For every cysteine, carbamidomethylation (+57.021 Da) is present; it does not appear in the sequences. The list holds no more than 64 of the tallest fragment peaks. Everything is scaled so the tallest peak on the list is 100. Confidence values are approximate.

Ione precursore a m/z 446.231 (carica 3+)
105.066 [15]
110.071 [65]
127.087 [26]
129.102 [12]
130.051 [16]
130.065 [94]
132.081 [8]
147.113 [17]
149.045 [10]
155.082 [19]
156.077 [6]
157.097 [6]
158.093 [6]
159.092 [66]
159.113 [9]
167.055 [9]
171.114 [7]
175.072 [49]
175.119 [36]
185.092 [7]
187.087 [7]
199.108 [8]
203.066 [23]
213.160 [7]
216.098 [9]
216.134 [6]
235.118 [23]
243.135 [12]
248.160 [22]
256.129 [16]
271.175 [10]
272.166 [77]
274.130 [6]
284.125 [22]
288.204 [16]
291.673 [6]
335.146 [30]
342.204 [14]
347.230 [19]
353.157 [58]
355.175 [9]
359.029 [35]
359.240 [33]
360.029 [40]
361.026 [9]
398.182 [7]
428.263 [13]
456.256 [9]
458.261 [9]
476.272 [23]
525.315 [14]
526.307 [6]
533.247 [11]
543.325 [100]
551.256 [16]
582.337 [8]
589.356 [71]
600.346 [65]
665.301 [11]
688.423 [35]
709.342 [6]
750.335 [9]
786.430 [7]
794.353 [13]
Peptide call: SQHPTWGPSAIR, probability 0.99
Mods: none
Elemental formula: C59H89N19O17
Share of listed intensity explained: 54%
Backbone bonds with an ion: 8 of 11
Observed mass: 1335.671 Da
Residues whose order the peaks leave open: S1-Q2, P4-T5, P8-S9
Marked peaks: imm(H) at 110.071; int(GP-CO) at 127.087; int(GP) at 155.082; int(PS-CO) at 157.097; y1-NH3+ at 158.093; imm(W) at 159.092; int(PT-CO) at 171.114; y1+ at 175.119; int(PS) at 185.092; int(PT) at 199.108; b2+ at 216.098; int(HP) at 235.118; int(PSA) at 256.129; y2-NH3+ at 271.175; y5++ at 272.166; y2+ at 288.204; y6-H2O++ at 291.673; b3-H2O+ at 335.146; b3+ at 353.157; y3+ at 359.240; y4-H2O+ at 428.263; y5-H2O+ at 525.315; b5-H2O+ at 533.247; y5+ at 543.325; b5+ at 551.256; y6-H2O+ at 582.337; y6+ at 600.346; y7+ at 786.430; b7+ at 794.353
Another precursor seems to contribute: DSVLEVTK, 2+, precursor 445.74. Ions: y1+ at 147.113; b2+ at 203.066; y2+ at 248.160; y3+ at 347.230; y4+ at 476.272; y5+ at 589.356; y6+ at 688.423

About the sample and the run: For digestion, trypsin was used. Spectra were recorded on Q Exactive using HCD fragmentation.